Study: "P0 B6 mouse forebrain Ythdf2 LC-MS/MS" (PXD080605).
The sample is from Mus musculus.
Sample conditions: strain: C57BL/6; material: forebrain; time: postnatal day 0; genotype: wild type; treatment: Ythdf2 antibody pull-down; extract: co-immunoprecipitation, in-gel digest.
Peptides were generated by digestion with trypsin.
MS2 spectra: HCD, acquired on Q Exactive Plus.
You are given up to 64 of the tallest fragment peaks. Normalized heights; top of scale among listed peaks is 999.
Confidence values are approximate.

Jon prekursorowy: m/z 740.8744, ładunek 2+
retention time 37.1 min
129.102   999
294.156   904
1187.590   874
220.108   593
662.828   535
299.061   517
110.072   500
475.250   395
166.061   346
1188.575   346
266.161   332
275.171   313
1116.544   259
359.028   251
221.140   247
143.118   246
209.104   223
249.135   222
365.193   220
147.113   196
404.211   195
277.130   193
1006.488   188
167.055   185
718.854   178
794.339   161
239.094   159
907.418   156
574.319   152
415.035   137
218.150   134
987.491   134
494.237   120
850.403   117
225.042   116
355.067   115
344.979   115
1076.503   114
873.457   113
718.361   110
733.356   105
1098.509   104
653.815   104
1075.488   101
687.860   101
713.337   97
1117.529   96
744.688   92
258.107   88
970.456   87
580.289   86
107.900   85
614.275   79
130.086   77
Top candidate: [+57.0215]-VHAENGELVAEGAK
How sure: 0.65
Competing matches: VH[+57.0215]AENGELVAEGAK, probability 0.10; other, probability 0.25
Measured neutral mass: 1479.734 Da
Peak annotations (top candidate): 129.10 a1 | 294.16 b2 | 1187.59 y12 | 662.83 y13++ | 110.07 immonium H | 475.25 y5 | 266.16 a2 | 275.17 y3 | 1116.54 y11 | 209.10 int. HA | 365.19 b3 | 147.11 y1 | 404.21 y4 | 1006.49 b9 | 794.34 b7 | 907.42 b8 | 574.32 y6 | 218.15 y2 | 494.24 b4 | 258.11 int. AEG | 130.09 y1-NH3